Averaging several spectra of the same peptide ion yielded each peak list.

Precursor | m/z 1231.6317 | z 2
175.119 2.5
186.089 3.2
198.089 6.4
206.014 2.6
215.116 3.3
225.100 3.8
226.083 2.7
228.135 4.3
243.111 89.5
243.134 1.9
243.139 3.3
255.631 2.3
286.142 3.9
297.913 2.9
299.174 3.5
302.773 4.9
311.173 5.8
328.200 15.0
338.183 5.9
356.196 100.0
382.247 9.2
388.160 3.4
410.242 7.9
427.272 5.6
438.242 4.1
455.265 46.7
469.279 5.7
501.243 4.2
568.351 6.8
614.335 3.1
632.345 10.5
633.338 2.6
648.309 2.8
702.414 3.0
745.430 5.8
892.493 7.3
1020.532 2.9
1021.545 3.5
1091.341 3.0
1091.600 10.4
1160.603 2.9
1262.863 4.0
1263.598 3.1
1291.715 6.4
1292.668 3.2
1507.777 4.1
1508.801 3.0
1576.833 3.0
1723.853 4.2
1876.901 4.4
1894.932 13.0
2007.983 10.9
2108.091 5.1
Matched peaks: 382.247 y3 +HLI, 469.279 y4 +S, 632.345 y5 +Y, 745.430 y6 +I, 892.493 y7 +F, 1091.600 y9 +AQ, 1291.715 y11 +SI, 1507.777 y13 +TD, 1894.932 y17, 243.111 b2 +[Carbamidomethyl]-AN, 356.196 b3 +I, 455.265 b4 +V, 568.351 b5 +I, 614.335 y5-H2O, 1876.901 y17-H2O, 225.100 b2-H2O, 226.083 b2-NH3, 338.183 b3-H2O, 438.242 b4-NH3, 215.116 a2, 328.200 a3, 427.272 a4, 228.135 internal NI, 286.142 internal IGD, 388.160 internal YSH, 501.243 internal IYSH, 633.338 y5 M+1, 1508.801 y13 M+1
Call: [Carbamidomethyl]-ANIVIGDNTTDSIAQFIYSHLI
Posterior probability: 99%
Other candidates: nothing close
Modifications: carbamidomethylation on the N-terminus
Chemical formula: C110H172N28O36
Calculated mass: 2461.2489 Da
Intensity explained: 80%
Bond coverage: 12 of 21
Source protein: Pyridoxal phosphate phosphatase YbhA (ybhA, P21829)
Protein positions: 251-272
Species: Escherichia coli
Order not shown by the fragments: A1-N2, G6-T9, T10-D11, S12-I13, A14-Q15, H20-I22

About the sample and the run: Species: Escherichia coli. Spectra were acquired by HCD fragmentation.